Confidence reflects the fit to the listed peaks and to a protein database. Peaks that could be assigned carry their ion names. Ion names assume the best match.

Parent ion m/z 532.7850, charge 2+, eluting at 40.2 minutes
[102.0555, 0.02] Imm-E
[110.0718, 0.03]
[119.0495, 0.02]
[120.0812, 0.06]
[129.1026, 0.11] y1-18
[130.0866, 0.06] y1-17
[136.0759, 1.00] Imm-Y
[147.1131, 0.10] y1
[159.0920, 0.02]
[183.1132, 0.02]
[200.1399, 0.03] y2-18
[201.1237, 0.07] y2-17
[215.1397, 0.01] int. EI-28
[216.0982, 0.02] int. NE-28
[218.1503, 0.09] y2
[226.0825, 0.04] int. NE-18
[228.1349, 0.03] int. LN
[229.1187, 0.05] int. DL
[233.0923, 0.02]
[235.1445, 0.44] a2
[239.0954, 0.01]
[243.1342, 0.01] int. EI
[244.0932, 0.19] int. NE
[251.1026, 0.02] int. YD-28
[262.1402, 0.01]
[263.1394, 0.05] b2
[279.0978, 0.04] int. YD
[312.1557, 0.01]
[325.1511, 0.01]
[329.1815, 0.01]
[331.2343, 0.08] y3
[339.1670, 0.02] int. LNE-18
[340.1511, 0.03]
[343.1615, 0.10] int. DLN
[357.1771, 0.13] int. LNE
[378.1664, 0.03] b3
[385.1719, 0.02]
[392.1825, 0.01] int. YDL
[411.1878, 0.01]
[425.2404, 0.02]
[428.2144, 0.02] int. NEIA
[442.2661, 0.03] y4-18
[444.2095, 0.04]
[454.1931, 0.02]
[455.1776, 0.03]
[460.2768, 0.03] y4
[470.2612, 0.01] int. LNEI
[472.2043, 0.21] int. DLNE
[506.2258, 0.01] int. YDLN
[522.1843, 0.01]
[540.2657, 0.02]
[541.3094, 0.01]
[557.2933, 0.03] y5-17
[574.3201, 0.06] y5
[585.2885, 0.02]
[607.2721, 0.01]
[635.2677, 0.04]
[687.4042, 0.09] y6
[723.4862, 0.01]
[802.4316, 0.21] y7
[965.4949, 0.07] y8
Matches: {"VYDLNEIAK": "secure"}
Formula: C48H77N11O16 | Calculated mass: 1063.5550 Da | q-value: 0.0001 | Order not fixed by the main ion series: none

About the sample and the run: The sample comes from Mus musculus. Epithelial cells were lysed in boiling SDS buffer, digested with LysC by FASP and fractionated by SAX into pH fractions. Mucus samples were prepared by FASP with guanidinium chloride. Analysis was by nanoLC-MS/MS on a Q Exactive. Recorded for this sample: fraction: SAX fraction pH 3. Fragmentation technique: HCD.